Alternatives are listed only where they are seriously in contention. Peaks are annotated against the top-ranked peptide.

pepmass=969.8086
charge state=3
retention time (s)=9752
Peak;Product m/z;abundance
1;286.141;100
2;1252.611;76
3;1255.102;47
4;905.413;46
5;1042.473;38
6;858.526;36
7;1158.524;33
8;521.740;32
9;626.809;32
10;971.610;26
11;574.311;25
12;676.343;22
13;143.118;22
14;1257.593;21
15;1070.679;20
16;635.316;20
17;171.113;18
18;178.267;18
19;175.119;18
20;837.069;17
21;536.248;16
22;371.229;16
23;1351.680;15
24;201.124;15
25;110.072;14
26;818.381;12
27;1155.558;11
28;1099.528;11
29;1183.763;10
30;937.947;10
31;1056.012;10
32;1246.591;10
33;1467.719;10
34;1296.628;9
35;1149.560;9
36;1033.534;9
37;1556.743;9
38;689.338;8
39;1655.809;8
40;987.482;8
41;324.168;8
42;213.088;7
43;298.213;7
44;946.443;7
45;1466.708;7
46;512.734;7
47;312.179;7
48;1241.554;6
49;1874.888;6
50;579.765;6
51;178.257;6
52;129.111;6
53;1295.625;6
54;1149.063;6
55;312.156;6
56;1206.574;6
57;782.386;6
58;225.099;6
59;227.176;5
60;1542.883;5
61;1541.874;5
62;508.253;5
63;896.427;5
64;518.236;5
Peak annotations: 175.12 is y1, 312.18 is y2, 574.31 is y4, 689.34 is y5, 818.38 is y6, 905.41 is y7, 1042.47 is y8, 521.74 is y8^2, 1155.56 is y9, 1252.61 is y10, 626.81 is y10^2, 1351.68 is y11, 676.34 is y11^2, 1466.71 is y12, 1874.89 is y15, 937.95 is y15^2, 987.48 is y16^2, 1056.01 is y17^2, 1099.53 is y18^2, 1149.06 is y19^2, 1206.57 is y20^2, 1255.10 is y21^2, 171.11 is b2, 286.14 is b3, 1033.53 is b10, 1556.74 is b14, 1655.81 is b15, 512.73 is y8-H2O^2, 1246.59 is y21-NH3^2, 143.12 is a2, 213.09 is internal PD, 225.10 is internal SH, 312.16 is internal PDV, 324.17 is internal VSH, 508.25 is internal VFNF, 536.25 is internal PDVSH, 635.32 is internal PDVSHV, 110.07 is imm. H, 1149.56 is y19^2 iso1, 1467.72 is y12 iso1
Candidate peptides:
1. GLDIPDVSHVFNFDVPIHSEDYVHR 99%
Backbone bonds with an ion: 20 of 24
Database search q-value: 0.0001

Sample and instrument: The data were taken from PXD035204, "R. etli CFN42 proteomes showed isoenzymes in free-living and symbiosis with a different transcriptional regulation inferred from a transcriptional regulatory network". Sample organism: Rhizobium etli CFN 42. Sample conditions: strain: CFN42; material: free-living cells; setting: free-living culture; time: 6 h growth; medium: minimal medium with ammonium chloride and succinate. The sample was digested using trypsin. Precursors were fragmented using HCD; instrument: LTQ.